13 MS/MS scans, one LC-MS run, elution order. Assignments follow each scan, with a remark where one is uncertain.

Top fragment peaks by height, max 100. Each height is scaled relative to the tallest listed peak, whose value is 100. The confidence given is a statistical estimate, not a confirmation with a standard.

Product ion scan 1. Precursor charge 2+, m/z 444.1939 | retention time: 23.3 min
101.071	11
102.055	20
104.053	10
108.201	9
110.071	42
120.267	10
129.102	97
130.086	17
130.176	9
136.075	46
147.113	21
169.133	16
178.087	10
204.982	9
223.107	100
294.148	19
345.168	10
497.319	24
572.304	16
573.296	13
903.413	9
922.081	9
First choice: no peptide assigned

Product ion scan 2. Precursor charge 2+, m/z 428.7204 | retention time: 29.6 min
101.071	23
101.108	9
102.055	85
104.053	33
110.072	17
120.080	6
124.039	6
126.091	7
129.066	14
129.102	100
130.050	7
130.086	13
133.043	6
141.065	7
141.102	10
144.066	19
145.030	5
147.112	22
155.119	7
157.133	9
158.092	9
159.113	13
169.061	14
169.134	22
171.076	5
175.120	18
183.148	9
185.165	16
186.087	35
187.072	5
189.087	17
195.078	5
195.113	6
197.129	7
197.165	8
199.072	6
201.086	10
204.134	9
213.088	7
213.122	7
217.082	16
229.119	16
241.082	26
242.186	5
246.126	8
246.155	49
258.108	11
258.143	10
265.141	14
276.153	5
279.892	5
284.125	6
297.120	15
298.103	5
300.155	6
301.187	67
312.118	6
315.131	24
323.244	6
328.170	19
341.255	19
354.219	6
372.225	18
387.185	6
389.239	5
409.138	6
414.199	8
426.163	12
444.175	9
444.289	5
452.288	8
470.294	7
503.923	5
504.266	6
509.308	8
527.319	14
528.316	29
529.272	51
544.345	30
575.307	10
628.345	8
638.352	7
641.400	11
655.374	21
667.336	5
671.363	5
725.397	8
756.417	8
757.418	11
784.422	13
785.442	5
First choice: MPVPADAR
ID confidence: 80%
Lower-ranked matches: something else - 20%
Explained peaks: 104.053 M immonium, 158.092 y1-NH3, 175.120 y1, 246.155 y2, 265.141 y5(2+), 328.170 b3, 529.272 y5, 628.345 y6, 725.397 y7
Likely also present: DTLGVAPGK (2+, m/z 429.24): 147.112 y1, 204.134 y2, 217.082 b2, 301.187 y3, 372.225 y4, 528.316 y6, 641.400 y7

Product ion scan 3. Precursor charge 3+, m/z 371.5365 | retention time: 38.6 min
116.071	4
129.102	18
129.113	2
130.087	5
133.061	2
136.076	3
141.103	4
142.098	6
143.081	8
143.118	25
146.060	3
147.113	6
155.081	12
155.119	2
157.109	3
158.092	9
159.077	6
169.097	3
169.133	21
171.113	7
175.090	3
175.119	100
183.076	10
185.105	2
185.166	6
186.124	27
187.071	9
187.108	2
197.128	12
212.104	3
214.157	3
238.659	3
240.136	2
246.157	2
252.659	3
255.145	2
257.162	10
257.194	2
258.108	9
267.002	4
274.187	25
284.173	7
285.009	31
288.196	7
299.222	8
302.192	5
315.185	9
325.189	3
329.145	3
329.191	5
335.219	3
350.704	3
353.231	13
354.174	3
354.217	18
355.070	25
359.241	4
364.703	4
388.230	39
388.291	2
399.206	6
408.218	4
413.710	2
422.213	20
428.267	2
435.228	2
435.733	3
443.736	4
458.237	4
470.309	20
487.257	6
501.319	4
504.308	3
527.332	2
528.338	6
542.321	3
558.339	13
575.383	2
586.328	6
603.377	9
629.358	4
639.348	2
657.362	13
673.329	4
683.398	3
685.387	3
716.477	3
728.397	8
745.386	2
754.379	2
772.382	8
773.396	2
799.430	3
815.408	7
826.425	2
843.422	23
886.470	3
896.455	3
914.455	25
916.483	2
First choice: no confident match

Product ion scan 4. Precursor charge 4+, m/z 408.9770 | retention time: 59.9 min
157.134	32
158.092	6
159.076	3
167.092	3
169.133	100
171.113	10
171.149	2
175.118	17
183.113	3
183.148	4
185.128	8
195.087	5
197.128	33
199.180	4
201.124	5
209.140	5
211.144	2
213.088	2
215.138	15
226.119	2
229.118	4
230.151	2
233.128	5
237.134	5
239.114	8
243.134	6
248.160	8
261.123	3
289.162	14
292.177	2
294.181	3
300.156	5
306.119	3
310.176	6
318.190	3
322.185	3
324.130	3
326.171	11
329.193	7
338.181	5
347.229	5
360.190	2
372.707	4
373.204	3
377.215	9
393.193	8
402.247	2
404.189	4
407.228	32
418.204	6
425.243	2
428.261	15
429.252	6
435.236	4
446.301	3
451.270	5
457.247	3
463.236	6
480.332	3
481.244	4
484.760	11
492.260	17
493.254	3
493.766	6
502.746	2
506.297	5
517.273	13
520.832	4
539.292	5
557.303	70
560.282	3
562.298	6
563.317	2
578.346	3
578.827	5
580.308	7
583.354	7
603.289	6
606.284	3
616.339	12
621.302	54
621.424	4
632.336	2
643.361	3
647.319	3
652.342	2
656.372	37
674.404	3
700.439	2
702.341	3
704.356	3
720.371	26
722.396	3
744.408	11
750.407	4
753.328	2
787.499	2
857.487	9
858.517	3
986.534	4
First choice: ALEGHGPQFLHVVTK
ID confidence: 60%
Lower-ranked matches: something else - 40%
Explained peaks: 157.134 a2, 185.128 b2, 215.138 y4-NH3(2+), 230.151 y2-H2O, 248.160 y2, 292.177 y5(2+), 347.229 y3, 446.301 y4, 563.317 y10(2+), 583.354 y5
Likely also present: AGLELTHVPYK (3+, m/z 409.90): 310.176 y2, 407.228 y3, 506.297 y4, 744.408 y6, 857.487 y7, 986.534 y8

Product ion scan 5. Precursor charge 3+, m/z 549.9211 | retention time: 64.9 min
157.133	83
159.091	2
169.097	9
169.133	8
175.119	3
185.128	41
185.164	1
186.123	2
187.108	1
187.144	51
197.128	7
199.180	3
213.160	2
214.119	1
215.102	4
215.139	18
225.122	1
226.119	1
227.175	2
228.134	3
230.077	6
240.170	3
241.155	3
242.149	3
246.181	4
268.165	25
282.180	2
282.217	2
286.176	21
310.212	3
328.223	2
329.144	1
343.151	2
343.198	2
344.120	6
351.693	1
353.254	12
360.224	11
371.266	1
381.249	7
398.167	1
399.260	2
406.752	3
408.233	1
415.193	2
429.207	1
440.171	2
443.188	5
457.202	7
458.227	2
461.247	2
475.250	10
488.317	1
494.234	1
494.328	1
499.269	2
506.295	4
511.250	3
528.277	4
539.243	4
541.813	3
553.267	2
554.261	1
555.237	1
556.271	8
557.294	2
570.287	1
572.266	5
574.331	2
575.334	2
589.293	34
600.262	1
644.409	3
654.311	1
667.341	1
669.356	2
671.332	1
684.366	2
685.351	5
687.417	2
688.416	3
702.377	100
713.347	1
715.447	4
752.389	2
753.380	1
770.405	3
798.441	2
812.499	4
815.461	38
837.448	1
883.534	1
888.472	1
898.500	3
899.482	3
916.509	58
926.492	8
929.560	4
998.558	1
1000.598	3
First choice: not identified
Several fragments fit a peptide of similar m/z: ALTILNDNVK (2+, m/z 550.82): 185.128 b2, 246.181 y2, 286.176 b3, 360.224 y3, 399.260 b4, 475.250 y4, 589.293 y5, 702.377 y6, 815.461 y7, 916.509 y8

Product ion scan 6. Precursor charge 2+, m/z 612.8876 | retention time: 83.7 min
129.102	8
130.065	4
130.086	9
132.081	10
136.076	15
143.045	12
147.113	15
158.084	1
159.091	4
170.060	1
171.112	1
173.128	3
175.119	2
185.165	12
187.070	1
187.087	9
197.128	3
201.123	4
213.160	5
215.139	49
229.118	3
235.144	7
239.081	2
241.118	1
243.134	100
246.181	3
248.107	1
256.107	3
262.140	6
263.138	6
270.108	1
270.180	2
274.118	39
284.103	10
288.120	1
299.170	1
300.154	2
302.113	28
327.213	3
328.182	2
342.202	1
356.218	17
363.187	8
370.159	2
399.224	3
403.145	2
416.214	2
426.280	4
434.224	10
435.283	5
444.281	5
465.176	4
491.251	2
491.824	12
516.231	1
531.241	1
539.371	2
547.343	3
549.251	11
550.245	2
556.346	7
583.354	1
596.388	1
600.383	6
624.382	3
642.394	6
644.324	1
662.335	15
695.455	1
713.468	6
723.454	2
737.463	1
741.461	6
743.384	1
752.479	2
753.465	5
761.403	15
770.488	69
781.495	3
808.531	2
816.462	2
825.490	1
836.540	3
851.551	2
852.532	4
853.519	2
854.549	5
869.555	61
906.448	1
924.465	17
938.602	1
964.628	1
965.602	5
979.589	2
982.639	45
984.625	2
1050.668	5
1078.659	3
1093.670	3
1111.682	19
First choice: no peptide assigned
Several fragments fit a peptide of similar m/z: DWYVIDATDK (2+, m/z 613.29): 147.113 y1, 262.140 y2, 302.113 b2, 363.187 y3, 434.224 y4, 465.176 b3, 549.251 y5, 662.335 y6, 761.403 y7, 924.465 y8

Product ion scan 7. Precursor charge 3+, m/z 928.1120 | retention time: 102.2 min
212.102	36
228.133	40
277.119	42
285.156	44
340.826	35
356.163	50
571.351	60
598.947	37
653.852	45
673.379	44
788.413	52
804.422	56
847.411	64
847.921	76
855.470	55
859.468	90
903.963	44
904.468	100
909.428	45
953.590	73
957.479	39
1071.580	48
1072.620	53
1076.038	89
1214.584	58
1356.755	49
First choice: unidentified

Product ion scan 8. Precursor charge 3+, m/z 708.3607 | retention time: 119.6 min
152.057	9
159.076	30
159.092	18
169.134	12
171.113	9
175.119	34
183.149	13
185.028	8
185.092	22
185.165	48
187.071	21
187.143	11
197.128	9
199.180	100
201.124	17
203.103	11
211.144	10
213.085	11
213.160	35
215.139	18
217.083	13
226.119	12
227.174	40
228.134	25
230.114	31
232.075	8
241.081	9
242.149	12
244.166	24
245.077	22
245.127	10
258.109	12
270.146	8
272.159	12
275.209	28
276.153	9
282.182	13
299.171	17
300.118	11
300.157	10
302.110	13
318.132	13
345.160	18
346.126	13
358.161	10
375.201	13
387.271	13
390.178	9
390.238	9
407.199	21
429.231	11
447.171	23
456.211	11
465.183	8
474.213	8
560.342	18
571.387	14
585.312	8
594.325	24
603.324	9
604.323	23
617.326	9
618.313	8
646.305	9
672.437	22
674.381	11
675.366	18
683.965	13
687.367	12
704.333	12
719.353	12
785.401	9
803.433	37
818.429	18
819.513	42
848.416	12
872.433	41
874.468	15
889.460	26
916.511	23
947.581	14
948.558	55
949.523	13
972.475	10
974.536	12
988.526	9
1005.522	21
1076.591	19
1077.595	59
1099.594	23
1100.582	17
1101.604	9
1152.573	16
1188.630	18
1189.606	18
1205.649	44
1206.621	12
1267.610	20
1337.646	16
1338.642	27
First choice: LLTTDEIADFMAQNGIDKK
ID confidence: 65%
Lower-ranked matches: something else - 35%
Explained peaks: 199.180 a2, 227.174 b2, 272.159 y5-NH3(2+), 275.209 y2, 390.238 y3, 560.342 y5, 674.381 y6, 785.401 y7-NH3, 972.475 b9, 1337.646 y12

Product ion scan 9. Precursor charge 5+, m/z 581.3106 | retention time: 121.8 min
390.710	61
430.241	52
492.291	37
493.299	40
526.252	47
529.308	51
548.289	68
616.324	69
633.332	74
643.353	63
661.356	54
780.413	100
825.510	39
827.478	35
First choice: TGFSIDDHTREPIVGLASLIHNVPSAR
ID confidence: 60%
Lower-ranked matches: something else - 40%
Explained peaks: 390.710 y7(2+), 430.241 y4, 529.308 y5, 643.353 y6, 780.413 y7

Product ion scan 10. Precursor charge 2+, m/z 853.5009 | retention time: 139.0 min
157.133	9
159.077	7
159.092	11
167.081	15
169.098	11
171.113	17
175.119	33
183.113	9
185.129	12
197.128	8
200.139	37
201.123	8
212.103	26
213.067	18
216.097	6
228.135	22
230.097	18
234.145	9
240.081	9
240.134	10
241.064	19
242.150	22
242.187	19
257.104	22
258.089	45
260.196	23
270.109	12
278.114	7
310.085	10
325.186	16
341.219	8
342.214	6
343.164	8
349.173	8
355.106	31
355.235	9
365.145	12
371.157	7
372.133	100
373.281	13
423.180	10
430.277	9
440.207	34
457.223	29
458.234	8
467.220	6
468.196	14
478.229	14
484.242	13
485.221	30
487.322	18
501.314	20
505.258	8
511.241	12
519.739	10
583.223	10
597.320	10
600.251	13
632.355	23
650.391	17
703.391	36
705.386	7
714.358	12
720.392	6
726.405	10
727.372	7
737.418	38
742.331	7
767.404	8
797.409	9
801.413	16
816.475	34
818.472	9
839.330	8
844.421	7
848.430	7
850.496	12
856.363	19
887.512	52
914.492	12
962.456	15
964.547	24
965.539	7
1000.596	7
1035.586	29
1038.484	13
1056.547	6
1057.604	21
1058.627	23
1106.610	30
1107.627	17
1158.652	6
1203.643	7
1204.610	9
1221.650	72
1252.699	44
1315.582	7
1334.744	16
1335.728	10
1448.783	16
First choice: AGLLVPVGDAAQLAAAIR
ID confidence: 85%
Lower-ranked matches: something else - 15%
PTMs: none
Matched intensity: 11%
Explained peaks: 175.119 y1, 242.150 b3, 342.214 y3-NH3, 355.235 b4, 430.277 y4, 501.314 y5, 964.547 b11, 1252.699 y13, 1334.744 y14-NH3

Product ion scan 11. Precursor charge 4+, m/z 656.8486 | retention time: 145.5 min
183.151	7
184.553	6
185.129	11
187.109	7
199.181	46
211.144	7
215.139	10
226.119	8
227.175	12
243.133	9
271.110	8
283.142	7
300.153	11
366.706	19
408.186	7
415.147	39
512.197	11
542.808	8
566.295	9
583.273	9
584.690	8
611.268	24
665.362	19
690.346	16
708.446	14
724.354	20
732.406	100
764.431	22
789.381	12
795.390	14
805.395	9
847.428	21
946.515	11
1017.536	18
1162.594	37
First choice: ITVHDVVVAIDGDKPLFDC[Carbamidomethyl]LEIR
ID confidence: 90%
Lower-ranked matches: none found
PTMs: carbamidomethylation on C19
Matched intensity: 20%
Explained peaks: 215.139 b2, 566.295 b5, 665.362 b6, 764.431 b7, 789.381 y13(2+), 805.395 y6, 1162.594 y9

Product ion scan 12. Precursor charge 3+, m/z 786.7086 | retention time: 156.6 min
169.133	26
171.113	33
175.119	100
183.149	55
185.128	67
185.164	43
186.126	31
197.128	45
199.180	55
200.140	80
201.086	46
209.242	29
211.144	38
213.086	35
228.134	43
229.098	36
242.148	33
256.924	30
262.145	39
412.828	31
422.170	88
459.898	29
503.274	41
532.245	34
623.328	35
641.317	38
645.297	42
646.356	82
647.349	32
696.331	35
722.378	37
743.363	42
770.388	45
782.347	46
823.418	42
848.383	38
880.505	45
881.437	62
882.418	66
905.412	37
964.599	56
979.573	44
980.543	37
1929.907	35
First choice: unidentified

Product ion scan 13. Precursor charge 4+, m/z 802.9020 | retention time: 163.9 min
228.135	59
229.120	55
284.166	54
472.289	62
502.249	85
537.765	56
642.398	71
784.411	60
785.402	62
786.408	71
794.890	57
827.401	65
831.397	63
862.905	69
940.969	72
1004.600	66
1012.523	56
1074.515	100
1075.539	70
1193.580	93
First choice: none found

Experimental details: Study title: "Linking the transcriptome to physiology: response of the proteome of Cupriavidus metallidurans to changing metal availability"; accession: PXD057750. Taxonomy: Cupriavidus metallidurans CH34. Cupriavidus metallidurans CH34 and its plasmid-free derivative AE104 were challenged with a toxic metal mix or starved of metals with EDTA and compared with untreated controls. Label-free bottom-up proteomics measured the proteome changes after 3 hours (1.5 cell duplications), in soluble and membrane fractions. Conditions of this sample: medium: Tris-buffered mineral salt medium with sodium gluconate. Cleaved with trypsin. Acquisition: HCD on Orbitrap Exploris 480.